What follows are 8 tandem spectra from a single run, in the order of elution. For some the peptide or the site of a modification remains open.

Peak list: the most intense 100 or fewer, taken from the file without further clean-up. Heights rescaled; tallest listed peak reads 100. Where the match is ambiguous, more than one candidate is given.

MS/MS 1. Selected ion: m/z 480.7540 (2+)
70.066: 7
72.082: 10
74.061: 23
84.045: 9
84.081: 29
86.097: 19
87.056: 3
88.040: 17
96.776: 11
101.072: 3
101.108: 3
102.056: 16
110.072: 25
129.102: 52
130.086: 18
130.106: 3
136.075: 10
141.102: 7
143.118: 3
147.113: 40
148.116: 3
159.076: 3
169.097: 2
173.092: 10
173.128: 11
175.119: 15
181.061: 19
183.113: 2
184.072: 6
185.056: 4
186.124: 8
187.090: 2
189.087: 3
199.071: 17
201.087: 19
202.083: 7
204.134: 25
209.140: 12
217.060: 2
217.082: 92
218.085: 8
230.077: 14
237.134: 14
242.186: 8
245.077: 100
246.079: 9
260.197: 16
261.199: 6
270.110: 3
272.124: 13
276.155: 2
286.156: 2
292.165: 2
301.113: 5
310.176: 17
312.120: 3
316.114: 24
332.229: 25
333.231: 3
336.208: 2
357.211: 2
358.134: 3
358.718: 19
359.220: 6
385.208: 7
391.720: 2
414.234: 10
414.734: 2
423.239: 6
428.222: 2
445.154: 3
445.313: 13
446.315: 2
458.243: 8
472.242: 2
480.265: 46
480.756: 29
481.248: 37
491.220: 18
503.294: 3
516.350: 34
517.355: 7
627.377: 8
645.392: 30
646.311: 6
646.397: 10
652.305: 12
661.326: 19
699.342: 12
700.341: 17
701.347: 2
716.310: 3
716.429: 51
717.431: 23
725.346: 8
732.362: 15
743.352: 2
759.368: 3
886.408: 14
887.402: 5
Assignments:
ion	m/z
y1	147.113
y2	332.229
y3	445.313
y4	516.350
y5	645.392
y6	716.429
y6^2	358.718
y7^2	423.239
b2	245.077
b3	316.114
b4	445.154
y1-18	129.102
y1-17	130.086
y5-18	627.377
y7-18^2	414.234
a1	88.040
a2	217.082
precursor-17^2	472.242
precursor^2	480.756
int. EA-28	173.092
int. EA	201.087
int. AEA	272.124
int. AEAL	385.208
imm(E-18)	84.045
imm(K-17)	84.081
imm(L/I)	86.097
imm(K)	101.108
imm(E)	102.056
y1-18+i	130.106
y1+i	148.116
a2+i	218.085
b2+i	246.079
y2+i	333.231
y6^2+i	359.220
y7-18^2+i	414.734
y3+i	446.315
y4+i	517.355
y5+i	646.397
y6+i	717.431
Sequence: DEAEALK(+57.02)K - 0.75; alternatively anything else - 0.25

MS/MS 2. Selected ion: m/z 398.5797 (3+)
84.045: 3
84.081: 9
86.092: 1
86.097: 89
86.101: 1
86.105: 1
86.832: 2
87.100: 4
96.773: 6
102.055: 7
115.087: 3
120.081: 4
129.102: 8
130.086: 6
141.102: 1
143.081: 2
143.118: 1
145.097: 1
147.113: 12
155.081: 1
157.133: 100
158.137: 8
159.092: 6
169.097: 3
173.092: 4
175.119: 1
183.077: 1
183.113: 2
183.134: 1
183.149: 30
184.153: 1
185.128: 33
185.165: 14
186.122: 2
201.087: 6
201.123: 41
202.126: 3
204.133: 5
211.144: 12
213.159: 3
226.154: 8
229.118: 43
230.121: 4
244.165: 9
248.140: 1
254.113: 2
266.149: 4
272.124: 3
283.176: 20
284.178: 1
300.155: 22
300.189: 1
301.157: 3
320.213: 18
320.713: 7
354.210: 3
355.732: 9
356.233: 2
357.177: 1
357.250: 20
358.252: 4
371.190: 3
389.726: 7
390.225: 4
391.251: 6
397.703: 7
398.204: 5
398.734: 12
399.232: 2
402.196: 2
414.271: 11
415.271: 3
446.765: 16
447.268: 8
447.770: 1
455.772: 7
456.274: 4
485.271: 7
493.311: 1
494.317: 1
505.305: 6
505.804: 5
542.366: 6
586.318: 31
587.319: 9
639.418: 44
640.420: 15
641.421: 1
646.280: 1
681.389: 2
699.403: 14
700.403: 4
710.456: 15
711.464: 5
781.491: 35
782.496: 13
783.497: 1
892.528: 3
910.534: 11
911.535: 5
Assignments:
ion	m/z
y1	147.113
y3	357.250
y4	542.366
y5	639.418
y5^2	320.213
y6	710.456
y6^2	355.732
y7	781.491
y7^2	391.251
y8	910.534
y8^2	455.772
y9^2	505.305
b2	185.128
y1-18	129.102
y1-17	130.086
y8-18	892.528
y8-18^2	446.765
a2	157.133
int. AA-28	115.087
int. AP-28	141.102
int. AA	143.081
int. AP	169.097
int. EA-28	173.092
int. EA-18	183.077
int. PI-28	183.149
int. LV-28	185.165
int. EA	201.087
int. VE-28	201.123
int. PI	211.144
int. LV	213.159
int. VE	229.118
int. EAA-18	254.113
int. EAA	272.124
int. PK(+57.02)	283.176
int. VEA	300.155
int. VEAA	371.190
int. PK(+57.02)PI	493.311
imm(E-18)	84.045
imm(K-17)	84.081
imm(L/I)	86.097
imm(E)	102.055
a2+i	158.137
int. PI-28+i	184.153
int. VE-28+i	202.126
int. VE+i	230.121
int. PK(+57.02)+i	284.178
int. VEA+i	301.157
y5^2+i	320.713
y6^2+i	356.233
y3+i	358.252
y8-18^2+i	447.268
y8-18^2+2i	447.770
y8^2+i	456.274
y9^2+i	505.804
y5+i	640.420
y5+2i	641.421
y6+i	711.464
y7+i	782.496
y7+2i	783.497
y8+i	911.535
Sequence: ALVEAAPK(+57.02)PIK - 0.75; alternatively anything else - 0.25

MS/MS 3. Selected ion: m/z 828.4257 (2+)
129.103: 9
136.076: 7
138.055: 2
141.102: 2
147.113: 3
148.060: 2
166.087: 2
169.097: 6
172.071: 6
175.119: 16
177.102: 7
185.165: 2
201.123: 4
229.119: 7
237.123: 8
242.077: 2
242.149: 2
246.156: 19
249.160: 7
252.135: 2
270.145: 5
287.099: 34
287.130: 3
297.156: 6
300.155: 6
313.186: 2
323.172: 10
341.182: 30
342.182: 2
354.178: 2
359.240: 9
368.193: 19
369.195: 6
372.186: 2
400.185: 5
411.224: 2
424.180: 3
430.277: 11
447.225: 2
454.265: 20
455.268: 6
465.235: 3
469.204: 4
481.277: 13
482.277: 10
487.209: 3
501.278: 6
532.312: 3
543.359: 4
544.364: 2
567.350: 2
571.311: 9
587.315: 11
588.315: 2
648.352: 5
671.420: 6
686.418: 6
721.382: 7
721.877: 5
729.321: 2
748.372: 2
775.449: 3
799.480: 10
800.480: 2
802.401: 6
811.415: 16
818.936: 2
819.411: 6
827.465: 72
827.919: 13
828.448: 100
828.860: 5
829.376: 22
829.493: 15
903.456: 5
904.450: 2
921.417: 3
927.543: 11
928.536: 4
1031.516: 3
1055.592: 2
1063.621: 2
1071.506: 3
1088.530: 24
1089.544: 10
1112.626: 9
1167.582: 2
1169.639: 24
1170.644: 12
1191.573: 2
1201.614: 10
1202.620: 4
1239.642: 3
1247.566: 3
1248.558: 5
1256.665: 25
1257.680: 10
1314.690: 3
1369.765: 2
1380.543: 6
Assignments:
ion	m/z
y1	175.119
y2	246.156
y3	359.240
y4	430.277
y5	543.359
y6	671.420
y7	799.480
y8	927.543
y9	1055.592
y10	1112.626
y11	1169.639
y12	1256.665
y13	1369.765
b2	172.071
b3	287.099
b4	400.185
b5	487.209
b8	729.321
y12-17	1239.642
b5-18	469.204
a4	372.186
precursor-18^2	819.411
int. QLA	313.186
y5+i	544.364
y7+i	800.480
y11+i	1170.644
Sequence: (+57.02)-GGDLSGGQQQQLAIAR - 0.70; alternatively anything else - 0.30

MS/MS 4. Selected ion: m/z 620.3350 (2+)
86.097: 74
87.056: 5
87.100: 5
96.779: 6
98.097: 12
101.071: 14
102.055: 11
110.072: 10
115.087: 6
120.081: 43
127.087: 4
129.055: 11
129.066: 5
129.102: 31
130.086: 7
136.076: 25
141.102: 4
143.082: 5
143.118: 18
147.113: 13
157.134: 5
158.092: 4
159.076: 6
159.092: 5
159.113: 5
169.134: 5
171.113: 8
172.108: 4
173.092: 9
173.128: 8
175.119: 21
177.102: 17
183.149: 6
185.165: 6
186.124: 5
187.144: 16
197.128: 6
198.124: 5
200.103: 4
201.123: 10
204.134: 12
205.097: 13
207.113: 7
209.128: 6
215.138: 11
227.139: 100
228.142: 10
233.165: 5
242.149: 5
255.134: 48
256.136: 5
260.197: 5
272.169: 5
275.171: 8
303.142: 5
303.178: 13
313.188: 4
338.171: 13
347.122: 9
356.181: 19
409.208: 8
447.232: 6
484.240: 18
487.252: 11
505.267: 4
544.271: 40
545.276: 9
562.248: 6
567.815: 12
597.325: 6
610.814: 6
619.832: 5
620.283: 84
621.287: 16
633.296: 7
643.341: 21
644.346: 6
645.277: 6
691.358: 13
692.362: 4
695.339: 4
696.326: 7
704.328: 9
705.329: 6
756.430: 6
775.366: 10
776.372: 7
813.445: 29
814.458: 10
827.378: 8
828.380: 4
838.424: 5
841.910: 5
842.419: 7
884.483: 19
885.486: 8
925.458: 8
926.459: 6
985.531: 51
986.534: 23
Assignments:
ion	m/z
y1	147.113
y2	204.134
y3	275.171
y5	487.252
y6	544.271
y7	643.341
y8	756.430
y9	813.445
y10	884.483
y11	985.531
b2	255.134
b3	356.181
b5	484.240
b6	597.325
y1-18	129.102
y1-17	130.086
y2-18	186.124
b3-18	338.171
b4-18	409.208
a2	227.139
int. AG-28	101.071
int. AG	129.066
int. GL-28	143.118
int. GL	171.113
int. TA	173.092
int. VT-28	173.128
int. VT	201.123
int. AGL	242.149
imm(L/I)	86.097
imm(E)	102.055
imm(L/I)+i	87.100
a2+i	228.142
b2+i	256.136
y6+i	545.276
y7+i	644.346
y10+i	885.486
y11+i	986.534
Sequence: (+26.02)-EVTAGLVGPDAGK - 0.90
Monoisotopic mass: 1238.6507 Da

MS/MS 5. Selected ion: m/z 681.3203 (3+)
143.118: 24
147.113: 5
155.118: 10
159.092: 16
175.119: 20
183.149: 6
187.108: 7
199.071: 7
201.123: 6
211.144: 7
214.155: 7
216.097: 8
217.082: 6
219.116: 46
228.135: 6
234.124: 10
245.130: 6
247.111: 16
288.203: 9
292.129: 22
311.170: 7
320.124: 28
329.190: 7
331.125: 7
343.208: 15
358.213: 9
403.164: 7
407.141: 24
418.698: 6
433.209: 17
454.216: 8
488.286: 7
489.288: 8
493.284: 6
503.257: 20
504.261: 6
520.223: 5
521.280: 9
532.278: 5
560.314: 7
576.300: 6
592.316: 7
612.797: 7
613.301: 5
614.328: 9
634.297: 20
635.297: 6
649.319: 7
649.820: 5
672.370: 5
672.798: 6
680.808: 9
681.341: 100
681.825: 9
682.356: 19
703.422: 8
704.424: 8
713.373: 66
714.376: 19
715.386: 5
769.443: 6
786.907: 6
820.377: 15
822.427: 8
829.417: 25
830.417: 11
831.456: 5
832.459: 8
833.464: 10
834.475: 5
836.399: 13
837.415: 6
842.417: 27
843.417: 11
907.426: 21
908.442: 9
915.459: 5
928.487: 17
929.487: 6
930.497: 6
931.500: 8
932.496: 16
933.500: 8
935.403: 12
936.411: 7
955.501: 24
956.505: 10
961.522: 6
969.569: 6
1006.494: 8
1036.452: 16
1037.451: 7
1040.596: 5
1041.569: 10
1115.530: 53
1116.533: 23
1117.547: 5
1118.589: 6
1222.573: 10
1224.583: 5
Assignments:
ion	m/z
y1	175.119
y4	503.257
y5	634.297
y6	820.377
y7	935.403
y8	1036.452
b2	228.135
b8^2	418.698
b9	907.426
b9^2	454.216
b10	1006.494
b12	1222.573
a1	143.118
int. TDW	403.164
imm(W)	159.092
y4+i	504.261
y5+i	635.297
y7+i	936.411
y8+i	1037.451
Sequence: (+57.02)-IGEVHDGAAVTDWMAQER - 0.50; alternatively IGEVH(+57.02)DGAAVTDWMAQER - 0.05; alternatively anything else - 0.45
The doubt is over which residue is modified.

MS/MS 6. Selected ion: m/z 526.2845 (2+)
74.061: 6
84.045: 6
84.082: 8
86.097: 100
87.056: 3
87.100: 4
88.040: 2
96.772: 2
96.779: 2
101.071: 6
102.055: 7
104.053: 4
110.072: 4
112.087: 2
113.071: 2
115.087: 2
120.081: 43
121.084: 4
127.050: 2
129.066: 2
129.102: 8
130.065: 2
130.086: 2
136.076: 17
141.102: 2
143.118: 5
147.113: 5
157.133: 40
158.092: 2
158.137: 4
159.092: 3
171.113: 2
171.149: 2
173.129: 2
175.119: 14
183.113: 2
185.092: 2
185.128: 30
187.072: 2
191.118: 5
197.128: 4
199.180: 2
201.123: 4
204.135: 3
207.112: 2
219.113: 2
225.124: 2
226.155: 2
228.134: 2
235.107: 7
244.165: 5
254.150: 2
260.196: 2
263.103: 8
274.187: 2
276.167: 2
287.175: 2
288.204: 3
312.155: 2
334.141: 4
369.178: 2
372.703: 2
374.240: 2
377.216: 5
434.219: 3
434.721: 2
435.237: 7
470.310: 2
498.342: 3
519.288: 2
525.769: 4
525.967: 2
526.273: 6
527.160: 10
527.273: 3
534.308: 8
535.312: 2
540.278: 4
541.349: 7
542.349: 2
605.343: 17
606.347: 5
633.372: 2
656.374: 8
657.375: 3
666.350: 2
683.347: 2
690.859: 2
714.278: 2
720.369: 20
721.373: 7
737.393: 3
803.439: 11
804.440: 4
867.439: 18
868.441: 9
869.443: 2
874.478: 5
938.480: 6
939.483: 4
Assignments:
ion	m/z
y1	175.119
y2	288.204
y3	435.237
y4	534.308
y5	605.343
y6	720.369
y7	867.439
y7^2	434.219
y8	938.480
b2	185.128
y1-17	158.092
y4-64	470.310
y5-64	541.349
y6-64	656.374
y7-64	803.439
y8-64	874.478
a2	157.133
int. AV-28	143.118
int. AV	171.113
int. DA	187.072
int. AF-28	191.118
int. AF	219.113
int. FD-28	235.107
int. FD	263.103
int. AFD	334.141
imm(L/I)	86.097
imm(D)	88.040
imm(M)	104.053
imm(R-17)	112.087
imm(F)	120.081
imm(L/I)+i	87.100
imm(F)+i	121.084
a2+i	158.137
y7^2+i	434.721
y4+i	535.312
y5-64+i	542.349
y5+i	606.347
y6-64+i	657.375
y6+i	721.373
y7-64+i	804.440
y7+i	868.441
y7+2i	869.443
y8+i	939.483
Sequence: LAFDAVM(+15.99)LR - 0.99
Monoisotopic mass: 1050.5532 Da | Termini: one end was not made by the enzyme

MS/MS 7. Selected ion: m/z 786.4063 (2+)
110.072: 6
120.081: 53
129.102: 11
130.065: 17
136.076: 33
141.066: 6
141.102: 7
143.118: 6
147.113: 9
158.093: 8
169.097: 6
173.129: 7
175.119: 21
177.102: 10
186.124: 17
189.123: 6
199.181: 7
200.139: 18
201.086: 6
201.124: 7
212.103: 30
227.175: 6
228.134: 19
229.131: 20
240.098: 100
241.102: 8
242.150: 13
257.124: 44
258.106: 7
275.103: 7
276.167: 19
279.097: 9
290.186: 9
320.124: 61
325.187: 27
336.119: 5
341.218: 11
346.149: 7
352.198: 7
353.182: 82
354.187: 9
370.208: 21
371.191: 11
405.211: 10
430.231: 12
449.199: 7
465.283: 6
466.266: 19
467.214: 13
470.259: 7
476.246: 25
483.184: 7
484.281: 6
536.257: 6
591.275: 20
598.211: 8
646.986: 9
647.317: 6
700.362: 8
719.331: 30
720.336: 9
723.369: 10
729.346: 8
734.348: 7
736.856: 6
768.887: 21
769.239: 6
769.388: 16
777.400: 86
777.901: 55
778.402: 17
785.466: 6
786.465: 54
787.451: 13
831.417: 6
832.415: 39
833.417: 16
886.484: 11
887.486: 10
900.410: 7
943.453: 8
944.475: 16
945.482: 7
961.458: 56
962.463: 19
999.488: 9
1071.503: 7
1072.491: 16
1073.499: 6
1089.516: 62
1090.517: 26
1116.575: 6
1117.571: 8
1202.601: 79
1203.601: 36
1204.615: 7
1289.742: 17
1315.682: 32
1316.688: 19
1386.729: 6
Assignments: none
Sequence: no peptide assigned

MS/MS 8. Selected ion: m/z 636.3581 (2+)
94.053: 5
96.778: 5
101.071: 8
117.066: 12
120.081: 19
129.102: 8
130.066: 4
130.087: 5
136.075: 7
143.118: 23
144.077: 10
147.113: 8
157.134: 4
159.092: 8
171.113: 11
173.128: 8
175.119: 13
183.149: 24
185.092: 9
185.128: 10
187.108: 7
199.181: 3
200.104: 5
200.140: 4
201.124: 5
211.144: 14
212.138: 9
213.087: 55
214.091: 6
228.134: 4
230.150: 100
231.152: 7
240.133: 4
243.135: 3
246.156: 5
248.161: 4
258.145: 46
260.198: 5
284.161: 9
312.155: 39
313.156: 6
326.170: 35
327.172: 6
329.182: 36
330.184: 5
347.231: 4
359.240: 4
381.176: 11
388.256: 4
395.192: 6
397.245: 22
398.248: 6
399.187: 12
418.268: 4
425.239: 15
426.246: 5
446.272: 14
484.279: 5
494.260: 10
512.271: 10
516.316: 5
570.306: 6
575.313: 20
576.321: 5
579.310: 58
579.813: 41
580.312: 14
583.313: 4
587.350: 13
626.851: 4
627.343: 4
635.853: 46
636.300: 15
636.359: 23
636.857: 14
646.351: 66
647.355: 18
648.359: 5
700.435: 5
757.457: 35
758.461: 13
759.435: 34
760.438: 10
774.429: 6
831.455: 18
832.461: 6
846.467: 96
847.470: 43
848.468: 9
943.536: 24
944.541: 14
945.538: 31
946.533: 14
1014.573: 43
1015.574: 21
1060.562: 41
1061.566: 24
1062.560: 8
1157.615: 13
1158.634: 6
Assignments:
ion	m/z
y1	147.113
y2	260.198
y3	388.256
y4	516.316
y5	587.350
y6	700.435
y7	757.457
y8	943.536
y9	1014.573
b2	258.145
b3	329.182
y1-18	129.102
y1-17	130.087
b2-18	240.133
a1	117.066
a2	230.150
precursor^2	636.359
imm(Q)	101.071
imm(W)	159.092
a2+i	231.152
b3+i	330.184
precursor^2+i	636.857
y7+i	758.461
y8+i	944.541
y9+i	1015.574
Sequence: (+57.02)-SIAWGIAQQLK - 0.60; alternatively anything else - 0.40

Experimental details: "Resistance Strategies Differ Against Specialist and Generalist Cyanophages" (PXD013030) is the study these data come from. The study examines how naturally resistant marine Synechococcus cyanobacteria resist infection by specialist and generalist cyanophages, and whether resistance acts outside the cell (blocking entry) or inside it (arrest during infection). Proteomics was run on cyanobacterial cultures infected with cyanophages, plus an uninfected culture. Recorded for this sample: organism: Synechococcus; treatment: cyanophage infection. The peptides result from digestion with trypsin. Fragmentation by HCD; spectra measured on Q Exactive.